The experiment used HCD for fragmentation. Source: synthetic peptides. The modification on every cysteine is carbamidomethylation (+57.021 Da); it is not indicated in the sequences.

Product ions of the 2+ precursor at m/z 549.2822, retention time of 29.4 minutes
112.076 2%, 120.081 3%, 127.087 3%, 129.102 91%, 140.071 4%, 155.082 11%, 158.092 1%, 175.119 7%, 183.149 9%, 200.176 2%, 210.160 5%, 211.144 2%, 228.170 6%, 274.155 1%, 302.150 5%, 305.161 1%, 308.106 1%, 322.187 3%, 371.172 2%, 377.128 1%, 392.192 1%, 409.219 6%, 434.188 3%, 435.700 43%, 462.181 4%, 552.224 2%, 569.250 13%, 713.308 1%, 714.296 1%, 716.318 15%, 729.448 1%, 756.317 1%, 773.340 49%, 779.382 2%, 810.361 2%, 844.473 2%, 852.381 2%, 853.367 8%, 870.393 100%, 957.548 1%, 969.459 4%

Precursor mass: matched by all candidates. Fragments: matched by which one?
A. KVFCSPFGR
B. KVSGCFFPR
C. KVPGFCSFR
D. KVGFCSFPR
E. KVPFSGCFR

KVPGFCSFR, candidate C. Matched b and y ions: 5 for A, 6 for B, 10 for C, 5 for D and 7 for E.

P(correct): 99%
Assignments:
y7	870.393
y6	773.340
y7 2+	435.700
y5	716.318
y4	569.250
internal PG	155.082
y7-NH3	853.367
y1	175.119
y3	409.219
b2	228.170
b2-H2O	210.160
internal PGF	302.150
y8	969.459
internal PGFC	462.181
imm. F	120.081
internal PG-CO	127.087
y2	322.187
y4-NH3	552.224
y7-H2O	852.381
a2	200.176
b2-NH3	211.144
y2-NH3	305.161
y3-NH3	392.192
y6-NH3	756.317
y1-NH3	158.092
internal FC	308.106